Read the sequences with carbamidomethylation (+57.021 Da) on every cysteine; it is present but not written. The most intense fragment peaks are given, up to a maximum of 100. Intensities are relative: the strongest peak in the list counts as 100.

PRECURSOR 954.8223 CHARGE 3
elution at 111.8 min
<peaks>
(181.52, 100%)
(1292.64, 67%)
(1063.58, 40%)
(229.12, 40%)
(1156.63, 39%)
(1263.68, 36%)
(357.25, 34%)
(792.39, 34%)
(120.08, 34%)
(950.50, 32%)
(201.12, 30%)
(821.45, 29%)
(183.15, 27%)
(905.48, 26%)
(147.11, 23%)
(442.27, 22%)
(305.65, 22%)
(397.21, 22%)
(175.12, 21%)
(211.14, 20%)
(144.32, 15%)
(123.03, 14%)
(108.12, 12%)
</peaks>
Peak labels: immonium F 120.08; y1 147.11; int. PL-CO 183.15; a2 201.12; int. PL 211.14; b2 229.12; y3 357.25; b4-H2O 397.21; int. QLLS 442.27; y7 821.45; y8 950.50; y9 1063.58; y11 1263.68
Peptide matches:
1. DLVSLADENCQQLLSLIESEFTPLK	strong, 90%
Mods: only the fixed ones
Mass error: +2.9 ppm
Explained intensity: 53%
Bond coverage: 7 of 24
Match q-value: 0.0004
Protein's organism: Toxoplasma gondii
Observed mass: 2861.445 Da
Stretches of unproven order: D1-L2, V3-L14, S15-L16, S19-T22, P23-L24

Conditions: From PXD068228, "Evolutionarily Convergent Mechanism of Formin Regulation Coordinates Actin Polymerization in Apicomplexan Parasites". organism=Toxoplasma gondii ME49. The sample: strain: ME49; extract: in-gel tryptic digest. The digestion used trypsin. Instrument for these spectra: Orbitrap Eclipse.